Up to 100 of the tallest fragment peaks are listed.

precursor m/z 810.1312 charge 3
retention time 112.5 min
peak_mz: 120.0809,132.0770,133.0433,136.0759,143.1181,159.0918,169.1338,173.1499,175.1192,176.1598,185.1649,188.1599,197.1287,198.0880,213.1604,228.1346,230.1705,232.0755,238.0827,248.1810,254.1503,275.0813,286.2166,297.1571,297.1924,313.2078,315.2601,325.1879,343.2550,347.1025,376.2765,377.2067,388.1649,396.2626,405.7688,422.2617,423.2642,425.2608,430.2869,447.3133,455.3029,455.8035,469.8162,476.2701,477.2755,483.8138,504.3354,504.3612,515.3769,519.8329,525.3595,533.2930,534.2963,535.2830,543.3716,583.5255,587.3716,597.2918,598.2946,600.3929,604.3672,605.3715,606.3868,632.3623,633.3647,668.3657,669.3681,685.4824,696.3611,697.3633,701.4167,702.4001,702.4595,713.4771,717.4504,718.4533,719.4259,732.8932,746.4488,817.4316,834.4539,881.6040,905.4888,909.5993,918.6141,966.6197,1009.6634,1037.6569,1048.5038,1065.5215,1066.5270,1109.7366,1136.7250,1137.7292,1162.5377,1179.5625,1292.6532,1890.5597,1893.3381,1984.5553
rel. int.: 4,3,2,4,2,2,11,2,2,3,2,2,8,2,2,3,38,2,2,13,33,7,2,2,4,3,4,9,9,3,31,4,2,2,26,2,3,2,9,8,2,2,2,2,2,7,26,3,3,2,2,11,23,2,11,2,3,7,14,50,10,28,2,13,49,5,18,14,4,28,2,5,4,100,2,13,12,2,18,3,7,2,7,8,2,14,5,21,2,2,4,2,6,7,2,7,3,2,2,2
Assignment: (+229.16)-ISLGLPVGAVINC(+57.02)ADNTGAK(+229.16)
P(correct): 0.99
Theoretical neutral mass: 2427.3561 Da
Precursor mass error: +6.4 ppm
Bond coverage: 17 of 19
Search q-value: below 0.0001
From protein: Large ribosomal subunit protein uL14 (Rpl23, P62830)
Organism: Mus musculus
Peak annotations: [(376.2765, "y1"), (447.3133, "y2"), (504.3354, "y3"), (719.4259, "y5"), (834.4539, "y6"), (905.4888, "y7"), (1065.5215, "y8"), (1179.5625, "y9"), (1292.6532, "y10"), (696.3611, "y11^2+"), (343.2550, "b1"), (430.2869, "b2"), (543.3716, "b3"), (600.3929, "b4"), (713.4771, "b5"), (909.5993, "b7"), (966.6197, "b8"), (1037.6569, "b9"), (1136.7250, "b10"), (587.3716, "y4-18"), (701.4167, "y5-18"), (702.4001, "y5-17"), (817.4316, "y6-17"), (1048.5038, "y8-17"), (1162.5377, "y9-17"), (525.3595, "b3-18"), (315.2601, "a1"), (515.3769, "a3"), (685.4824, "a5"), (881.6040, "a7"), (1009.6634, "a9"), (169.1338, "int(PV-28)"), (185.1649, "int(VI-28)"), (197.1287, "int(PV)"), (213.1604, "int(VI)"), (228.1346, "int(IN)"), (232.0755, "int(C(+57.02)A)"), (254.1503, "int(PVG)"), (275.0813, "int(NC(+57.02))"), (325.1879, "int(PVGA)"), (347.1025, "int(C(+57.02)AD)"), (388.1649, "int(INC(+57.02))"), (133.0433, "imm(C(cam))"), (230.1705, "whole tag"), (1137.7292, "b10 isotope")]

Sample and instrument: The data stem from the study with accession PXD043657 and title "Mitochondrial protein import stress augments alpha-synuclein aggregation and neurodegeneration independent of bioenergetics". The sample under study is from Mus musculus. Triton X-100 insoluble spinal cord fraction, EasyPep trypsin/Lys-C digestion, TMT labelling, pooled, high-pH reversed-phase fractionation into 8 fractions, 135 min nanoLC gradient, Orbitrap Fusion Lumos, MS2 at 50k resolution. Digestion: trypsin. Spectra were acquired on Orbitrap Fusion Lumos.